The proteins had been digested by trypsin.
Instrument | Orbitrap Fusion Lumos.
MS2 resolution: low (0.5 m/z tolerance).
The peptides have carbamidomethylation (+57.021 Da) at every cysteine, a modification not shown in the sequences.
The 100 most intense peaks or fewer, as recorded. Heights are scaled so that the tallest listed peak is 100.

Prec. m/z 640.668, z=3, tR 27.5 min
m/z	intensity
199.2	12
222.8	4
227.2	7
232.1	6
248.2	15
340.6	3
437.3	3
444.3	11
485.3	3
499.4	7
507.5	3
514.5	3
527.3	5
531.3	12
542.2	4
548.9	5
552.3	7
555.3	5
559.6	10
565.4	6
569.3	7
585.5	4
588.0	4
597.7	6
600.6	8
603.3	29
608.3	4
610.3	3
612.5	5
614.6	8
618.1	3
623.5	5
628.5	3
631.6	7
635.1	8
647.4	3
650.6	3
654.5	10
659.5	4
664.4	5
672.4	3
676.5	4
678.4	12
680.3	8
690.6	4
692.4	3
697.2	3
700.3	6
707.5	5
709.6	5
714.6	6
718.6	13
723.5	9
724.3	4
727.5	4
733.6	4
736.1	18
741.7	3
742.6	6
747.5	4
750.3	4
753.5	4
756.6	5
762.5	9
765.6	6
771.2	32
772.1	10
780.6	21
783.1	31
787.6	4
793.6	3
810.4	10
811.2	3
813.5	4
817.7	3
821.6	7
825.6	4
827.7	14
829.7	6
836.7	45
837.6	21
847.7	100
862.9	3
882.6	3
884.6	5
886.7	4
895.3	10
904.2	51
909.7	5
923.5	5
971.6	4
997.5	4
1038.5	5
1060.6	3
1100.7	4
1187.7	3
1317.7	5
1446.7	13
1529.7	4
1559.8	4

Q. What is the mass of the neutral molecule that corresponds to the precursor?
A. M = (m/z − 1.00728) × 3 = 1918.982 Da.

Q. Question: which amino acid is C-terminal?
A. It is lysine (K).

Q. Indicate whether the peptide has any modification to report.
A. No modification to report.

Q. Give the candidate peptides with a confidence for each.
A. ILEEKLRDLSESSGDTK
Probability correct: 99%
Alternatives: none in contention

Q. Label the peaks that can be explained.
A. 248.2 y2, 723.5 y7, 810.4 y8, 923.5 y9, 1038.5 y10, 654.5 y12++, 718.6 y13++, 783.1 y14++, 847.7 y15++, 904.2 y16++, 603.3 y16+++, 227.2 b2, 485.3 b4, 882.6 b7, 997.5 b8, 499.4 b8++, 707.5 b12++, 836.7 b15++, 559.6 y15-H2O+++, 199.2 a2, 895.3 y16-H2O++ or y16-NH3++, 811.2 y8 isotope

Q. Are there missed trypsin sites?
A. 2 altogether: after K5 and R7.